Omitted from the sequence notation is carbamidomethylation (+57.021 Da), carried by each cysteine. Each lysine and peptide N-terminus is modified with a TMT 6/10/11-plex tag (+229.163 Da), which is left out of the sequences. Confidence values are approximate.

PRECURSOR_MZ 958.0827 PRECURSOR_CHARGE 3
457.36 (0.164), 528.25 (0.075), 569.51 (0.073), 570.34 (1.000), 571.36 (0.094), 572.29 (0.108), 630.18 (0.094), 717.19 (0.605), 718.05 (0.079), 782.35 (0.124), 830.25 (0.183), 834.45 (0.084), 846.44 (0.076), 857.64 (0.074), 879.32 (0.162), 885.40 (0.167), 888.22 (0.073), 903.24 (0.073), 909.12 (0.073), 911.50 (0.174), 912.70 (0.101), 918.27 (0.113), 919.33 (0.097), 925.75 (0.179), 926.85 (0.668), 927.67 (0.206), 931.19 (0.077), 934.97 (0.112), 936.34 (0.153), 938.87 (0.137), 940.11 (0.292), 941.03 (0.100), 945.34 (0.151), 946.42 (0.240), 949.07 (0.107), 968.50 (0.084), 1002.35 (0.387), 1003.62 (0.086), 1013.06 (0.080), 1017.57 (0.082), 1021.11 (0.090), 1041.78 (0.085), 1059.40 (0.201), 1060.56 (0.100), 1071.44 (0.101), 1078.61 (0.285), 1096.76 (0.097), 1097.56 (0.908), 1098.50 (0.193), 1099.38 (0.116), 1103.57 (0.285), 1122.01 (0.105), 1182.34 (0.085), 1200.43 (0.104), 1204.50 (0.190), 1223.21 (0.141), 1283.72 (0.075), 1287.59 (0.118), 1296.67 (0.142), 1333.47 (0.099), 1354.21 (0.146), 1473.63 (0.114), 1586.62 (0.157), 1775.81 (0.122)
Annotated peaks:
ion	m/z
b3+	570.34
b8+	1097.56
b15-H2O++	926.85
y6+	717.19
y9+	1002.35
b18++	1078.61
b8+ M+1	1098.50
y11+	1204.50
y7+	830.25
b6+	911.50
b14++	885.40
b2+	457.36
b15++	936.34
y8+	945.34
b23++	1354.21
b22++	1296.67
b21++	1223.21
b5+	782.35
y16+	1775.81
b22-H2O++	1287.59
b19++	1122.01
y12+	1333.47
b3+ M+1	571.36
y5+	630.18
b7+	968.50
b17-H2O++	1013.06
y6+ M+1	718.05
Possible identities:
* NILPDEGEPTDEETTGDISDSM[Oxidation]DF 99%
PTMs: oxidation on M22 | Mass error: -2.4 ppm | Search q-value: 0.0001 | Source protein: Vacuolar protein sorting-associated protein 35 (Vps35, A0A8I6AI89) | Species: Rattus norvegicus | Termini: one end was not made by the enzyme | Stretches of unproven order: N1-I2, P4-D5, P9-E12, D20-S21

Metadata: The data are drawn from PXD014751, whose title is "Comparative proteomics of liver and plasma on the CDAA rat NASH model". The sample comes from Rattus norvegicus. Enzymatic digestion was performed using trypsin. Instrument and fragmentation method: Orbitrap Fusion Lumos, CID. Low-resolution MS/MS; allow 0.5 m/z on fragment masses.